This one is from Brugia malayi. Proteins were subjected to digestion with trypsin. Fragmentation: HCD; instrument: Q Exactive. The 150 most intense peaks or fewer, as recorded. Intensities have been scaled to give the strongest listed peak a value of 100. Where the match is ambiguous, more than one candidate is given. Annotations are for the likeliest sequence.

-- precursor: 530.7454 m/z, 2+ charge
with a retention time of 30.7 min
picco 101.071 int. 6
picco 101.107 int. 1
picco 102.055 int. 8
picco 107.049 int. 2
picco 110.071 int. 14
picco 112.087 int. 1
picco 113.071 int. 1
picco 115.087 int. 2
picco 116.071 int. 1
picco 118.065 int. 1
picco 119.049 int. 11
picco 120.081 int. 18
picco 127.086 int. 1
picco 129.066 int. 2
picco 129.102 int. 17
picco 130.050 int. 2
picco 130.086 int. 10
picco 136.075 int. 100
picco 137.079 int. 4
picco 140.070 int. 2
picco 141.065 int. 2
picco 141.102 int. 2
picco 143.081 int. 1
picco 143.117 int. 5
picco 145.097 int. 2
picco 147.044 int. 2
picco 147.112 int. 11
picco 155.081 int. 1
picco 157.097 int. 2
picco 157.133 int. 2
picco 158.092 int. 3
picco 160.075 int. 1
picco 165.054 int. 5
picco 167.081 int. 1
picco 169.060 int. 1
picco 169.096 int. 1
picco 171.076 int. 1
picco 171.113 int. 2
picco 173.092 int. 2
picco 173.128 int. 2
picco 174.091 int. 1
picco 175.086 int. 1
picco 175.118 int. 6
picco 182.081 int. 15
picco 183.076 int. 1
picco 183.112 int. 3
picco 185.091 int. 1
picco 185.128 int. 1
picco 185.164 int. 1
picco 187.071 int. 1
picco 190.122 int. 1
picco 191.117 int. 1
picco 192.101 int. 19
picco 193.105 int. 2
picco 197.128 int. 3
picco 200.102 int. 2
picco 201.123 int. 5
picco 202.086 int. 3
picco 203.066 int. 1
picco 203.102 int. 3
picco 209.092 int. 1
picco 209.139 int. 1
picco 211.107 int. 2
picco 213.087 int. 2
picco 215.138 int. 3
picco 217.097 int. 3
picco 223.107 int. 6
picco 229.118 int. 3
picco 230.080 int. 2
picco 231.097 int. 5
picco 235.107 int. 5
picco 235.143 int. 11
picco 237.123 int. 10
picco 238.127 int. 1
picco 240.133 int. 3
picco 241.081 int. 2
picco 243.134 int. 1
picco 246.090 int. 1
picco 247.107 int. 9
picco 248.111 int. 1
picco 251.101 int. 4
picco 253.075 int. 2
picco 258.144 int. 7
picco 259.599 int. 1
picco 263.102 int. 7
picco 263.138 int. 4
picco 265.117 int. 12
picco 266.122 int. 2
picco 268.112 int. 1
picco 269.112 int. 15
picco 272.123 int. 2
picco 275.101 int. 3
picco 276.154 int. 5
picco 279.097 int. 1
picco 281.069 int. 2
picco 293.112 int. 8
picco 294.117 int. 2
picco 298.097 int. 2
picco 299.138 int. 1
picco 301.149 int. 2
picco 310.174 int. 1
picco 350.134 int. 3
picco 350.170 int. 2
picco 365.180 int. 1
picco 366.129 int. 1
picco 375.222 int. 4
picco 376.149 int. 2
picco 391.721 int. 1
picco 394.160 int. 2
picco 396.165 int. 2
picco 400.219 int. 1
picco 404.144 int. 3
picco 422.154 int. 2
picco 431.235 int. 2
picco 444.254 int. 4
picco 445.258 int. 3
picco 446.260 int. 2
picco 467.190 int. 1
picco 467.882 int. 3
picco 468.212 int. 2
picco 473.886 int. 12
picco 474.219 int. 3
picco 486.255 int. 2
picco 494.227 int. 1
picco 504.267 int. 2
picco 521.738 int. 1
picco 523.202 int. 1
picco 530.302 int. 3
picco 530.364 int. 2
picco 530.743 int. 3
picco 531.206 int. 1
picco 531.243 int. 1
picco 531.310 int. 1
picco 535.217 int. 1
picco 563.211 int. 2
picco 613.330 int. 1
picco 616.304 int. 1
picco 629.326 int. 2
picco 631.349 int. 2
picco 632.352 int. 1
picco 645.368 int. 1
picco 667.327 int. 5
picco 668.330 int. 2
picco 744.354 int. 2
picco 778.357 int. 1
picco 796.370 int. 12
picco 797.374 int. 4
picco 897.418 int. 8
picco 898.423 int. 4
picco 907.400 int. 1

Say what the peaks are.
y1: 147.11
y2: 276.15
y3: 375.22
y4: 504.27
y5: 667.33
y6: 796.37
y7: 897.42
b2: 265.12
b3: 394.16
y1-H2O: 129.10
y1-NH3: 130.09
y2-H2O: 258.14
y4-H2O: 486.26
y6-H2O: 778.36
b2-H2O: 247.11
b3-H2O: 376.15
a2: 237.12
prec-H2O 2+: 521.74
prec 2+: 530.74
internal EYE-H2O: 404.14
internal EYE: 422.15
internal TEYE: 523.20
imm. K: 101.11
imm. E: 102.06
imm. Y: 136.08
imm. Y 13C: 137.08
a2 13C: 238.13
b2-H2O 13C: 248.11
b2 13C: 266.12
prec 2+ 13C: 531.24
y5 13C: 668.33
y6 13C: 797.37
y7 13C: 898.42

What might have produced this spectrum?
YTEYEVEK (firm)